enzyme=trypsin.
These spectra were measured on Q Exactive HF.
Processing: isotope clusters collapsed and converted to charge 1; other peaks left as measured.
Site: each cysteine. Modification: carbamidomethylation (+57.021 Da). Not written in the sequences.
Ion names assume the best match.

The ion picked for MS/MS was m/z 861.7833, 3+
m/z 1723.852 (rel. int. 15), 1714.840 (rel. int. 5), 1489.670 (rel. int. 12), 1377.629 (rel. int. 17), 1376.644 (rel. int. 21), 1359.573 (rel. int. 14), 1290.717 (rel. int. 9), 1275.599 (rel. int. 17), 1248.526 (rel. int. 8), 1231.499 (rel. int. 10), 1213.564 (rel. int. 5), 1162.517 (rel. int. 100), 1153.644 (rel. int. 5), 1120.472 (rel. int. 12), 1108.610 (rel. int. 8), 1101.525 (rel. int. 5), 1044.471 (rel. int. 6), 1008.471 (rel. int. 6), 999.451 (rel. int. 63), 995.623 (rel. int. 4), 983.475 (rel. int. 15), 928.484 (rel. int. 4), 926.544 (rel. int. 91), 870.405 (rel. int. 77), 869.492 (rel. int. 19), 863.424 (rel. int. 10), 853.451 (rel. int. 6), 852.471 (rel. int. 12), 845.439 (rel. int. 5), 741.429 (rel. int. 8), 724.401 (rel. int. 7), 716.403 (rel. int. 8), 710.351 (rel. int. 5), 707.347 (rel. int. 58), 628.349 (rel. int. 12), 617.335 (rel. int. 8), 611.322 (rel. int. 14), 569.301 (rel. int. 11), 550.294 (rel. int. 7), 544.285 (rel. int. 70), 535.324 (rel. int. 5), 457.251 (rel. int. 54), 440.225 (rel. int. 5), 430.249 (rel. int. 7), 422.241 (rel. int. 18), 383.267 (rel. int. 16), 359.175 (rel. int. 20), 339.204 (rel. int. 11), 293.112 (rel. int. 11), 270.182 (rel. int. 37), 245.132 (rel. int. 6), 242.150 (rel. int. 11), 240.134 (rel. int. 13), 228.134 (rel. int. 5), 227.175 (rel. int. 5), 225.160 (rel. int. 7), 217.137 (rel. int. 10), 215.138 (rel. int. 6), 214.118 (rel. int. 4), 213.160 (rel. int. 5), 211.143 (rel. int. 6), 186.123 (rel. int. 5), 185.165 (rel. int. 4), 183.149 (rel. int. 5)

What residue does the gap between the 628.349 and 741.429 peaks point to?
Gap of 113.080 observed, consistent with residue mass 113.084 for leucine or isoleucine (L/I).

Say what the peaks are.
{"457.251": "y4", "544.285": "y5", "707.347": "y6", "870.405": "y7", "999.451": "y8", "1162.517": "y9", "1275.599": "y10", "1376.644": "y11", "1714.840": "y15", "245.132": "b2", "359.175": "b3", "628.349": "b6", "741.429": "b7", "869.492": "b8", "1108.610": "b11", "611.322": "b6-NH3", "724.401": "b7-NH3", "852.471": "b8-NH3", "1290.717": "b13-H2O", "217.137": "a2", "186.123": "int. NV-CO", "214.118": "int. NV", "215.138": "int. TI", "227.175": "int. LL", "228.134": "int. LN", "240.134": "int. PAA", "242.150": "int. LQ", "270.182": "int. VGL", "293.112": "int. YE", "339.204": "int. LQP", "383.267": "int. VGLL"}

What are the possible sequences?
MLNVGLLQPAAVTIYEYYSPNAR (prob. 99%)

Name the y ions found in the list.
y4, y5, y6, y7, y8, y9, y10, y11 and y15.

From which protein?
Complement C3a.1 precursor (c3a.1, A0A8M1P7C1), residues 1448 to 1470.